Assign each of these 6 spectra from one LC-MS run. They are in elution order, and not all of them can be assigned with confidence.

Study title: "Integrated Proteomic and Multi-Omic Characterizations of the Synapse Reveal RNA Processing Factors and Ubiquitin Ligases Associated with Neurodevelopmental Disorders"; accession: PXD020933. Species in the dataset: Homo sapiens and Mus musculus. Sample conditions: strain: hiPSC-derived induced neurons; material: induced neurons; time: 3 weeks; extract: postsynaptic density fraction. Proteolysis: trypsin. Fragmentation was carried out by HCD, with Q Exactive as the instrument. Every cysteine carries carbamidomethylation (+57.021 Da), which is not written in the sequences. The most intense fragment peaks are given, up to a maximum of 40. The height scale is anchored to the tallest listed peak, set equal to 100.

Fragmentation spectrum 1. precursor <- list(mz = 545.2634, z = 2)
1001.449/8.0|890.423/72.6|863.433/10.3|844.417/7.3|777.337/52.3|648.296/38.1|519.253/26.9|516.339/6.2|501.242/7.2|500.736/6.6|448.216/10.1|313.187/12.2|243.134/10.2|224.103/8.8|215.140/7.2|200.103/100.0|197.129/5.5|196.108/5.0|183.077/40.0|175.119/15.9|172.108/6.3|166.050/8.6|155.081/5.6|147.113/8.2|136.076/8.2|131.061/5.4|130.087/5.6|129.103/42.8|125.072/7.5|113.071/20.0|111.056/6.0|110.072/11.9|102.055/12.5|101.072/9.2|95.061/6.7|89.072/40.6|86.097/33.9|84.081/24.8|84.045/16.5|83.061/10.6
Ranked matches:
1. AQLEEAS[+27.9949]SAR (0.45)
2. AQLEEASS[+27.9949]AR (0.45)
Assigned peaks, taking the likeliest candidate: 84.045 immonium E-H2O, 86.097 immonium L/I, 101.072 immonium Q, 102.055 immonium E, 172.108 a2, 175.119 y1, 183.077 b2-NH3, 200.103 b2, 215.140 internal LE-CO, 243.134 internal LE, 313.187 b3, 448.216 y4, 500.736 y9-H2O^2, 501.242 y5-H2O, 519.253 y5, 648.296 y6, 777.337 y7, 890.423 y8, 1001.449 y9-NH3

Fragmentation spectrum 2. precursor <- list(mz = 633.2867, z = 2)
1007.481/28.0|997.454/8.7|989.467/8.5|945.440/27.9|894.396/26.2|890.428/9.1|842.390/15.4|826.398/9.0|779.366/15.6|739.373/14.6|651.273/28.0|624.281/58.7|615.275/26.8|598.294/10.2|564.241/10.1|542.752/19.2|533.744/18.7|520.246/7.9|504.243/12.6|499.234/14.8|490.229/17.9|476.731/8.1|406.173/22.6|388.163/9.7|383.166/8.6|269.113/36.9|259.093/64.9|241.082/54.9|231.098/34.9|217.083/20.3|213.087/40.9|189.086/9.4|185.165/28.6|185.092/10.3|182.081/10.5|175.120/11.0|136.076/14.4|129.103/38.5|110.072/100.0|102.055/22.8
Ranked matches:
1. [+42.0106]-SELDKSSAHSY (0.75)
Assigned peaks: 102.055 a1, 110.072 immonium H, 136.076 immonium Y, 182.081 y1, 231.098 a2, 241.082 b2-H2O, 259.093 b2, 269.113 y2, 383.166 internal SSAH, 388.163 y3-H2O, 406.173 y3, 490.229 b9-H2O^2, 499.234 b9^2, 504.243 y9^2, 533.744 b10-H2O^2, 542.752 b10^2, 564.241 y5, 624.281 parent-H2O^2, 651.273 y6, 779.366 y7, 842.390 b8-H2O, 894.396 y8, 989.467 y9-H2O, 997.454 b9, 1007.481 y9

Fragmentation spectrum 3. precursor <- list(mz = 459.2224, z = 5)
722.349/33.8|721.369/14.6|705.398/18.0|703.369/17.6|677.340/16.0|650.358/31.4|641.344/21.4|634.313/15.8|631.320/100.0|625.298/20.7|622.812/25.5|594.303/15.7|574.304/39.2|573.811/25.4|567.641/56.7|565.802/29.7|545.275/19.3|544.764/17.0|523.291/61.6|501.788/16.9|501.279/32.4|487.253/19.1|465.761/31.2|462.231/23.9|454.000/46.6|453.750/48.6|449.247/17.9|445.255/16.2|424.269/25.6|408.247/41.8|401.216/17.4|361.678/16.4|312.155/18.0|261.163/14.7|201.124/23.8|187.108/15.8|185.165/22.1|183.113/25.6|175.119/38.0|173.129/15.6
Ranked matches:
1. FNENAADRHINFCKEQAAR with an M+1 precursor (0.50)
Assigned peaks: 175.119 y1, 445.255 y4, 574.304 y5, 634.313 y16^3

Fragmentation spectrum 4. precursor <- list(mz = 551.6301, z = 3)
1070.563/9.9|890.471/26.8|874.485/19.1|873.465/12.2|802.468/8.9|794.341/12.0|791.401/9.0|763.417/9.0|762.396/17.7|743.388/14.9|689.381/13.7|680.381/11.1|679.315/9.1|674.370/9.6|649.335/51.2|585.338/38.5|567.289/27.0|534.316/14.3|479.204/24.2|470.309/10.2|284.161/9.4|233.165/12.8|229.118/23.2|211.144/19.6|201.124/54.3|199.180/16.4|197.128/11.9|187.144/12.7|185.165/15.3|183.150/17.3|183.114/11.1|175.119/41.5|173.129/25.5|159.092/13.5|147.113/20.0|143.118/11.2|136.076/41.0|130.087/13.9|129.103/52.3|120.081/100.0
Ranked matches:
1. VKACGLNFIDLM[+15.9949]VR with an M+1 precursor (0.90)
Modifications: oxidation on M12; Molecular formula: C72H122N20O20S2
Assigned peaks: 120.081 immonium F, 175.119 y1, 211.144 b2-NH3, 470.309 y4-CH4SO, 585.338 y5-CH4SO, 649.335 y5, 743.388 b7

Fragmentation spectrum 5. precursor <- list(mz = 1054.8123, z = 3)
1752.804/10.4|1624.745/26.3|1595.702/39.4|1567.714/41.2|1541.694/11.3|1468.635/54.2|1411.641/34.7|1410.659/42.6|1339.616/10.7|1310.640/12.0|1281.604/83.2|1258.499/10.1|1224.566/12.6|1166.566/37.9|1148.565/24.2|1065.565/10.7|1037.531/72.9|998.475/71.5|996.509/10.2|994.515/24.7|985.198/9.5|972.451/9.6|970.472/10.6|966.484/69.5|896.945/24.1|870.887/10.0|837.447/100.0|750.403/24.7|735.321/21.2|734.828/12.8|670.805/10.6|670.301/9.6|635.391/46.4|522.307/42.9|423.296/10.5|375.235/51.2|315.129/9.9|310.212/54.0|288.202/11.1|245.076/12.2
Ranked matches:
1. [+26.0157]-ALVLDCHYPEDEVGQEDEAESDIFSIR (0.45)
Assigned peaks: 245.076 internal ED, 288.202 y2, 310.212 b3, 315.129 internal GQE, 375.235 y3, 423.296 b4, 522.307 y4, 635.391 y5, 670.301 b11^2, 670.805 b11^2+i, 734.828 b12^2, 750.403 y6, 837.447 y7, 966.484 y8, 998.475 b8, 1037.531 y9, 1148.565 y10-H2O, 1166.566 y10, 1224.566 b10, 1281.604 y11, 1339.616 b11, 1410.659 y12, 1468.635 b12, 1567.714 b13, 1595.702 y14, 1624.745 b14, 1752.804 b15

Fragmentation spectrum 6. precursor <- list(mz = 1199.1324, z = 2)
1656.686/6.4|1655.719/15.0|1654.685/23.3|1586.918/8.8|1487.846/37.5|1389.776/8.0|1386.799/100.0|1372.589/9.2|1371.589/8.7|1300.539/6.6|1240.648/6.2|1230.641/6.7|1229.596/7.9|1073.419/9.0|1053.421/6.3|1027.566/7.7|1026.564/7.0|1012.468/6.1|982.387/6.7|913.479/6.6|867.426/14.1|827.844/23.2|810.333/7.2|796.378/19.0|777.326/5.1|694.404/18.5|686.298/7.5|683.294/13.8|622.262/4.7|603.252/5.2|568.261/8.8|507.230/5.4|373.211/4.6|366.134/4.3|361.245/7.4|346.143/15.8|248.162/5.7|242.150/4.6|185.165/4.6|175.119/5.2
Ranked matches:
1. VMDVSDYVTPPQGTSVFVIITK with an M+1 precursor (0.90)
Modifications: none; Molecular formula: C109H174N24O34S
Assigned peaks: 248.162 y2, 346.143 b3, 361.245 y3, 810.333 b7, 1386.799 y13, 1487.846 y14, 1586.918 y15